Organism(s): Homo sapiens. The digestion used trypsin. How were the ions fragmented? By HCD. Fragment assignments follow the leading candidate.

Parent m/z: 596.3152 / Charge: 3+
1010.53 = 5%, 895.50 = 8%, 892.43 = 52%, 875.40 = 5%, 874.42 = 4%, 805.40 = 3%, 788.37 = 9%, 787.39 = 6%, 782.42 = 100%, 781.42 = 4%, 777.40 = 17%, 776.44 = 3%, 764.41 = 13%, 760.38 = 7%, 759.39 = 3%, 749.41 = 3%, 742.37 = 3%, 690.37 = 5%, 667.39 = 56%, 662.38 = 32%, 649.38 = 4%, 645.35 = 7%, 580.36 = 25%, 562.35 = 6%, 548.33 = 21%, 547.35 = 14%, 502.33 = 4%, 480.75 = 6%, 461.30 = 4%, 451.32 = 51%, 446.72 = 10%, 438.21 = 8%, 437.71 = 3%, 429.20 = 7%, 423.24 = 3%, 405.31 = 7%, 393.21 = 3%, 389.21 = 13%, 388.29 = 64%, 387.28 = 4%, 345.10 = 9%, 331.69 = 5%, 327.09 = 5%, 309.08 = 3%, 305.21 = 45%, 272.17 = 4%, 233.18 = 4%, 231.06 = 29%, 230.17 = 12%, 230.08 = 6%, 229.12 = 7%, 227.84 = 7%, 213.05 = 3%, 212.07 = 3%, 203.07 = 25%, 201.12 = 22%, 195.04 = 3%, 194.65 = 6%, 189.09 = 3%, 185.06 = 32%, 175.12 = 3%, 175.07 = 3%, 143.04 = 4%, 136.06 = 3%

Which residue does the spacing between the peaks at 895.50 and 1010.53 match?
Delta = 115.03; match: aspartate (D) (residue mass 115.03).

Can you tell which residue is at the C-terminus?
K (lysine).

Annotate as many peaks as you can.
451.32 (y(1) +K(tmtpro)); 580.36 (y(2) +E); 667.39 (y(3) +S); 782.42 (y(4) +D); 895.50 (y(5) +I); 1010.53 (y(6) +D); 231.06 (b(2) +DD); 345.10 (b(3) +N); 777.40 (b(4) +K(tmtpro)); 389.21 (b(4)²⁺); 892.43 (b(5) +D); 446.72 (b(5)²⁺); 562.35 (y(2)-H2O); 649.38 (y(3)-H2O); 764.41 (y(4)-H2O); 213.05 (b(2)-H2O); 327.09 (b(3)-H2O); 759.39 (b(4)-H2O); 760.38 (b(4)-NH3); 874.42 (b(5)-H2O); 875.40 (b(5)-NH3); 437.71 (b(5)-H2O²⁺); 438.21 (b(5)-NH3²⁺); 203.07 (a(2)); 749.41 (a(4)); 201.12 (internal DI-CO); 229.12 (internal DI); 230.08 (internal DN); 547.35 (internal NK(tmtpro)); 548.33 (internal K(tmtpro)D); 662.38 (internal DNK(tmtpro)); 776.44 (internal K(tmtpro)DID); 305.21 (intact tag)

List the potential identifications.
DDNK(tmtpro)DIDSEK(tmtpro)
Confidence: 99%
Not ruled out: none close